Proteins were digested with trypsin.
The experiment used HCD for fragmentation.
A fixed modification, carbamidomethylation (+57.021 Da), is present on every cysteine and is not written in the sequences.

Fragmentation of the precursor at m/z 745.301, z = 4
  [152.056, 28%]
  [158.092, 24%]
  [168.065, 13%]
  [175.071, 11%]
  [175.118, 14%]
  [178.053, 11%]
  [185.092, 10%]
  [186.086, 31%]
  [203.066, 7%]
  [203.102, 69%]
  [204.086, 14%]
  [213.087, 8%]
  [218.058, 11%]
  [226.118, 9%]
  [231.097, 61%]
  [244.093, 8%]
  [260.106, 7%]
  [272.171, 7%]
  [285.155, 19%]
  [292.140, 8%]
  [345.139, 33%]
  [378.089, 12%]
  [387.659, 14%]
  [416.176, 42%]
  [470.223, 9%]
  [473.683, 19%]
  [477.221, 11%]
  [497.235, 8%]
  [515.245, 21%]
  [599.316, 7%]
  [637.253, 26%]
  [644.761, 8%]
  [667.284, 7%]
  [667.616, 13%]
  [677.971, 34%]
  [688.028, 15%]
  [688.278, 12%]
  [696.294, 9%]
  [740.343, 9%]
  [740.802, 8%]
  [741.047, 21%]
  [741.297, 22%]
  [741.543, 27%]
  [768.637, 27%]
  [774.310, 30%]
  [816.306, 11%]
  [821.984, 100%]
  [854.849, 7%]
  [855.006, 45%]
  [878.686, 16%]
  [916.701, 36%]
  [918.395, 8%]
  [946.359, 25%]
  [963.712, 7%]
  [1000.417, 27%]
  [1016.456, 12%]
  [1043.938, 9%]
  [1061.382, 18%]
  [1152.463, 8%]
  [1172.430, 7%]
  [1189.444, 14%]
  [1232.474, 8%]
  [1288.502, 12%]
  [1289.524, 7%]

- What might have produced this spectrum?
    TENAVCGCSPGHFCIVQDGDHCAACR, 99%

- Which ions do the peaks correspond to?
  y(21)+++: 821.98
a(2): 203.10
b(2): 231.10
y(22)+++: 855.01
b(4): 416.18
y(24)+++: 916.70
b(3): 345.14
int(NA): 186.09
y(6): 774.31
y(17)++: 1000.42
y(20)+++: 768.64
prec-NH3++++ 2nd isotope: 741.54
y(5): 637.25
y(8): 946.36
y(1)-NH3: 158.09
prec-NH3++++ isotope: 741.30
prec-NH3++++: 741.05
b(5): 515.25
y(8)++: 473.68
int(NAV): 285.16
y(9): 1061.38
y(23)+++: 878.69
y(1): 175.12
y(6)++: 387.66
y(10): 1189.44
y(17)+++ isotope: 667.62
y(11): 1288.50
int(CGC): 378.09
int(CG): 218.06
y(4): 477.22
int(SP): 185.09
y(18)+++: 696.29
y(18)++: 1043.94
y(20)++: 1152.46
b(5)-H2O: 497.24
y(21)++: 1232.47
int(EN): 244.09
prec-H2O++++: 740.80
y(11)++: 644.76
int(PGH): 292.14
b(2)-H2O: 213.09
y(14)++: 854.85
int(VC): 260.11
y(17)+++: 667.28

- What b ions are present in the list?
  b2, b3, b4 and b5.

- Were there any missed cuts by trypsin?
  No site was missed.